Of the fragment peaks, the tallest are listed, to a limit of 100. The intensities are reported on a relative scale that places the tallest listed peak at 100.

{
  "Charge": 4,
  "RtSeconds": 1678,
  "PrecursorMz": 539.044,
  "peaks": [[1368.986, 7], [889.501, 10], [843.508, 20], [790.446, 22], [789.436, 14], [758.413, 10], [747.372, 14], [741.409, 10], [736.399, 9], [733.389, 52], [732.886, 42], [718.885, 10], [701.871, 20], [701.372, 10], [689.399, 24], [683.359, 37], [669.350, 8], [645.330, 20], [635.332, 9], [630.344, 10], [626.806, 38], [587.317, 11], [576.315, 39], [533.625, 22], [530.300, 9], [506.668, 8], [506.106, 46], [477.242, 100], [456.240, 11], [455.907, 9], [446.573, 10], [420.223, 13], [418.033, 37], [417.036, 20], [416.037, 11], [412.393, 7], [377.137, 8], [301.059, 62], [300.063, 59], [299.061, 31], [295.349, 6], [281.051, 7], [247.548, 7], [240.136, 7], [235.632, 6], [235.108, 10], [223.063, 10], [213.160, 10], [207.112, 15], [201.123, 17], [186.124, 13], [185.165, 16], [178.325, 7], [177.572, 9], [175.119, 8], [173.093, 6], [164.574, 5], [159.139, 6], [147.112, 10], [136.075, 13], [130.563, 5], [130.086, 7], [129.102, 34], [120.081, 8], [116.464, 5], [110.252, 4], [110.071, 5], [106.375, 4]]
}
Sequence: DAKLDKSQ(deam)IHDIVLVGGSTR [possible]
Fragment matches: y1 175.119, y4 420.223, y5 477.242, y6 576.315, y7 689.399, b7 758.413, b11^2 626.806, b12^2 683.359, b12^3 455.907, b13^2 732.886, b14^2 789.436, y14-NH3^2 733.389, imm H 110.071, b12^3 13C 456.240

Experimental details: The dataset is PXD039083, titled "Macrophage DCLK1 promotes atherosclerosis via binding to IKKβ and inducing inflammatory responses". The sample analysed here came from Homo sapiens. Recorded for this sample: strain: HEK293T; material: cell lysate immunoprecipitate; genotype: Flag-DCLK1 overexpression; extract: co-immunoprecipitation. The digestion used trypsin. Acquisition: HCD on Q Exactive Plus.